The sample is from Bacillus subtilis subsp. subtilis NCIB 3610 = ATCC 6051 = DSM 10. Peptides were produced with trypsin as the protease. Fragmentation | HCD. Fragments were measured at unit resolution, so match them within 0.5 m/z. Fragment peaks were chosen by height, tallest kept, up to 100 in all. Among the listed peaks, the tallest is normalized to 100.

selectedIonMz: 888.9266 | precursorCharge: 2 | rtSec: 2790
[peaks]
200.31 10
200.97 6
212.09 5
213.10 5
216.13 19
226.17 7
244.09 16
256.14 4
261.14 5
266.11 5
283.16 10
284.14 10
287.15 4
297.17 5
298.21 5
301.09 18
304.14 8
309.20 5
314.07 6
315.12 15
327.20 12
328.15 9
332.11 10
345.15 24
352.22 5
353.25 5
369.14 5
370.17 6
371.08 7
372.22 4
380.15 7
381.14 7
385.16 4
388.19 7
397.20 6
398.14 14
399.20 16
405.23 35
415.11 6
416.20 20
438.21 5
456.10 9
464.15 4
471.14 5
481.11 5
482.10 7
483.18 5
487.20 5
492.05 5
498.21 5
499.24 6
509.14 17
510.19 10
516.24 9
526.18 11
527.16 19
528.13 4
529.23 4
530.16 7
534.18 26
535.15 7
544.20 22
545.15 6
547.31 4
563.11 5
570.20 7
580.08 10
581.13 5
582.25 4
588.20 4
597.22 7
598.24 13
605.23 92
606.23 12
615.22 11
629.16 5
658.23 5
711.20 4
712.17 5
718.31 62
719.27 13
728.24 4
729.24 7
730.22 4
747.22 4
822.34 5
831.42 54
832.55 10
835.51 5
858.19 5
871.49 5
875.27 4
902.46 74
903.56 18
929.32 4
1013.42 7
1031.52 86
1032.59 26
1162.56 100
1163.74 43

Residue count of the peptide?
16 residues.

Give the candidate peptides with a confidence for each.
AQTNEAMEALIAETER
Probability: 99%

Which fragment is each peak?
b3-H2O = 283.16, y2-NH3 = 287.15, b3 = 301.09, y2 = 304.14, y3-NH3 = 388.19, b4-H2O = 397.20, b4-NH3 = 398.14, y3 = 405.23, b4 = 415.11, b5-H2O = 526.18, b5-NH3 = 527.16, b5-NH3 13C = 528.13, y4 = 534.18, y4 13C = 535.15, b5 = 544.20, b5 13C = 545.15, y5-NH3 = 588.20, b6-H2O = 597.22, b6-NH3 = 598.24, y5 = 605.23, y5 13C = 606.23, b6 = 615.22, y6 = 718.31, y6 13C = 719.27, b7-H2O = 728.24, b7-NH3 = 729.24, b7-NH3 13C = 730.22, y7 = 831.42, y7 13C = 832.55, b8 = 875.27, y8 = 902.46, y8 13C = 903.56, b9-NH3 = 929.32, y9-H2O = 1013.42, y9 = 1031.52, y9 13C = 1032.59, y10 = 1162.56, y10 13C = 1163.74